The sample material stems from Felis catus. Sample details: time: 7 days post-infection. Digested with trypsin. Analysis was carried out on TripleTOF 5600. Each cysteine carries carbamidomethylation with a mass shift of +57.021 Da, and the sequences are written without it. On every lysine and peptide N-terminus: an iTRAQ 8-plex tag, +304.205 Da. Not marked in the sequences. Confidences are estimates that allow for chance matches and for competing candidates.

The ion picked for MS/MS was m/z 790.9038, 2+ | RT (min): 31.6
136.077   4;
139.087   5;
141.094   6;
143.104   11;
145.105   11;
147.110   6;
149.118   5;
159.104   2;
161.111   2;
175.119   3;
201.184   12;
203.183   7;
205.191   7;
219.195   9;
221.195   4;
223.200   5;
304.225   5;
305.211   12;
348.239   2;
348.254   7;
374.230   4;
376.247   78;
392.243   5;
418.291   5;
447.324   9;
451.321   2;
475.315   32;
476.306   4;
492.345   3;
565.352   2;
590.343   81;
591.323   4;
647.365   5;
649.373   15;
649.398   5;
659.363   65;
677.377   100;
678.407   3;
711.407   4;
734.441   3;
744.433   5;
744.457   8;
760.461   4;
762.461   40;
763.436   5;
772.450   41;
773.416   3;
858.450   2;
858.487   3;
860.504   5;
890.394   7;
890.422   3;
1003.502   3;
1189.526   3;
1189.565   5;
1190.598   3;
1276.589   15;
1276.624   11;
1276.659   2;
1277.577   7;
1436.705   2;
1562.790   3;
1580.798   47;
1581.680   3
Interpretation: SWLSYSYQSR, probability 90%
Calculated monoisotopic mass: 1579.7938 Da
Bonds covered: 4 of 9
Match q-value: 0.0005
Protein match: Splicing factor 3B subunit 3 (SF3B3, M3WBJ5)
Position in protein: 719-728
Taxon: Felis catus
Identified fragments: {"136.077": "Y immonium", "175.119": "y1", "305.211": "cleaved tag", "392.243": "b1", "890.394": "y7", "1003.502": "y8", "1189.565": "y9", "1580.798": "precursor"}